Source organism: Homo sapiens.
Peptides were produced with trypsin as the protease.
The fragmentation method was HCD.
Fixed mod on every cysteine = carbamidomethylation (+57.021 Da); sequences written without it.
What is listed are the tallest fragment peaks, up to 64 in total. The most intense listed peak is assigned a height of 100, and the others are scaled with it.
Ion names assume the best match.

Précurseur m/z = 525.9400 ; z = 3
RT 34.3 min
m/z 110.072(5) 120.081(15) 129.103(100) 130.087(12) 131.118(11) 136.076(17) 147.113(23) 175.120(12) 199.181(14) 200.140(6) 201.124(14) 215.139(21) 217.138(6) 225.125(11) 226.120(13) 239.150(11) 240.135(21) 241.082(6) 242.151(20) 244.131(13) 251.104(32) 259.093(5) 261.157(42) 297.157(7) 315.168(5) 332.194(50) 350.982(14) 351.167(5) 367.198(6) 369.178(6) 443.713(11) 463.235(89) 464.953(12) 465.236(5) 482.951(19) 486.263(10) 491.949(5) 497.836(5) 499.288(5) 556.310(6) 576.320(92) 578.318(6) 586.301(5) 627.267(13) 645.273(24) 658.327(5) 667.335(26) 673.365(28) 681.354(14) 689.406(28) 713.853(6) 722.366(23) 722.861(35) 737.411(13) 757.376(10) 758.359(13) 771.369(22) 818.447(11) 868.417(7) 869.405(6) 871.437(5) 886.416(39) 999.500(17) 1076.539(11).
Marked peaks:
y1 +K: 147.113
y2 +N: 261.157
y3 +A: 332.194
y4 +M: 463.235
y5 +L: 576.320
y6 +I: 689.406
y7 +E: 818.447
y9 +EE: 1076.539
y11(2+) +KE: 667.335
b2 +IQ: 242.151
b4 +KE: 499.288
b6 +EE: 757.376
b7 +E: 886.416
b7(2+): 443.713
b8 +I: 999.500
y1-H2O: 129.103
y1-NH3: 130.087
y2-NH3: 244.131
y3-NH3: 315.168
y11-H2O(2+): 658.327
y12-H2O(2+): 722.366
y12-NH3(2+): 722.861
b2-NH3: 225.125
int. EE-H2O: 241.082
int. EE: 259.093
ID: IQKEEEEILMANK at M+1 (prob. 90%)
Modified residues: none
Molecular formula: C67H115N17O24S
Backbone bonds with an ion: 9 of 12
Protein match: Angiomotin (AMOT, Q4VCS5)
Position in protein: 727-739
Precursor neutral mass: 1574.798 Da (M+1 peak)